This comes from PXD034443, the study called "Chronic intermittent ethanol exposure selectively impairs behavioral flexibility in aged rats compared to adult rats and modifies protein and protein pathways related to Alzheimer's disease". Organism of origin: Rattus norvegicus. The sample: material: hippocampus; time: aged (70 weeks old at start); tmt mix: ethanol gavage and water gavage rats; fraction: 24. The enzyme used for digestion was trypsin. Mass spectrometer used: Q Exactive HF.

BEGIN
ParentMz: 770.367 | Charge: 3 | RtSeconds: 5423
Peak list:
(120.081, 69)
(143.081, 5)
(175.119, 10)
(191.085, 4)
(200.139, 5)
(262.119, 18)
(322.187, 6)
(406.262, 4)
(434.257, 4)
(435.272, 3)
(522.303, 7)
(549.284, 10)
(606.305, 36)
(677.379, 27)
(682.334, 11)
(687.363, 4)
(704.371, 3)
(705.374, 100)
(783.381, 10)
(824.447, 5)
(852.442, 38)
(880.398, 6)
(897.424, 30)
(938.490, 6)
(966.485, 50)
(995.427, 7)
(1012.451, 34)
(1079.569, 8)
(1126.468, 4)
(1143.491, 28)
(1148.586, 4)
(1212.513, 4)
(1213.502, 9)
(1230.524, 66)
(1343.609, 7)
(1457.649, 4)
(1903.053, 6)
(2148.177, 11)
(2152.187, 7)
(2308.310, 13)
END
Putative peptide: (+304.21)-EDGVFNISMDNTC(+57.02)SLFR (firm)
Mods: a TMTpro tag on the N-terminus and carbamidomethylation on C13 | Elemental formula: C92[13C]7H154N24[15N]2O33S2 | Intensity explained: 92% | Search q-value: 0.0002 | From protein: GMP synthase [glutamine-hydrolyzing] (Gmps, Q4V7C6) | Location: 125-141 | Protein's organism: Rattus norvegicus
Peak identities: 120.081 -> imm. F, 175.119 -> y1, 262.119 -> int. FN, 322.187 -> y2, 406.262 -> a1, 434.257 -> b1, 435.272 -> y3, 522.303 -> y4, 549.284 -> b2, 606.305 -> b3, 677.379 -> a4, 682.334 -> y5, 687.363 -> b4-H2O, 705.374 -> b4, 783.381 -> y6, 824.447 -> a5, 852.442 -> b5, 880.398 -> y7-NH3, 897.424 -> y7, 938.490 -> a6, 966.485 -> b6, 995.427 -> y8-NH3, 1012.451 -> y8, 1079.569 -> b7, 1126.468 -> y9-NH3, 1143.491 -> y9, 1148.586 -> b8-H2O, 1212.513 -> y10-H2O, 1213.502 -> y10-NH3, 1230.524 -> y10, 1343.609 -> y11, 1457.649 -> y12